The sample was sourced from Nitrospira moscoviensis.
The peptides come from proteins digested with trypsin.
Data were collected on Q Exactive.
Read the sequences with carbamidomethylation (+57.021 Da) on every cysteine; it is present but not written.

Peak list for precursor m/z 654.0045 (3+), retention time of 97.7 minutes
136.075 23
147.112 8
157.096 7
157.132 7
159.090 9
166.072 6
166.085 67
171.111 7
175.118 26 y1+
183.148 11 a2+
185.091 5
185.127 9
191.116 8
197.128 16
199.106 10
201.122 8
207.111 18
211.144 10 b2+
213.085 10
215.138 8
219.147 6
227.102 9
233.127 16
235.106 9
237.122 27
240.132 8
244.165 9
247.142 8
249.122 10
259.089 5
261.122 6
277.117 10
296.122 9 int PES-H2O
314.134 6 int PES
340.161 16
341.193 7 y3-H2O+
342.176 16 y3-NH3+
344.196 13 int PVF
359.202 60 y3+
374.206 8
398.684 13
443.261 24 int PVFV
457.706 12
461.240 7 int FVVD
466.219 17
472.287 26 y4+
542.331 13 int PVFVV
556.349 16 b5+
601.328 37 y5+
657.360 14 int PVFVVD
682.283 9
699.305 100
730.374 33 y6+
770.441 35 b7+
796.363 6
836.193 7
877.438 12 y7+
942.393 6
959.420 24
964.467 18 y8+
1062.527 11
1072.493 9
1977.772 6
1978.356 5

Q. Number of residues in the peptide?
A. Length: 17 residues.

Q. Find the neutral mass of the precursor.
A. Taking the proton mass 1.00728 off the m/z and then multiplying by 3 gives 1958.992 Da.

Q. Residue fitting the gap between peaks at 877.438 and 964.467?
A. That is a gap of 87.029, so it matches serine (S) (residue mass 87.032).

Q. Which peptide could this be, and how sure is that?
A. IPVFVVDPESFEEIPSR, near certain, 99%

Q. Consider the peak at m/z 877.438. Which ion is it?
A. m/z 877.438 is due to y7+, that is, the last 7 residues (FEEIPSR), charge 1+.

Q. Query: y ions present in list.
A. y1, y3, y4, y5, y6, y7 and y8.

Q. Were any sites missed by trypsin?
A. No, none.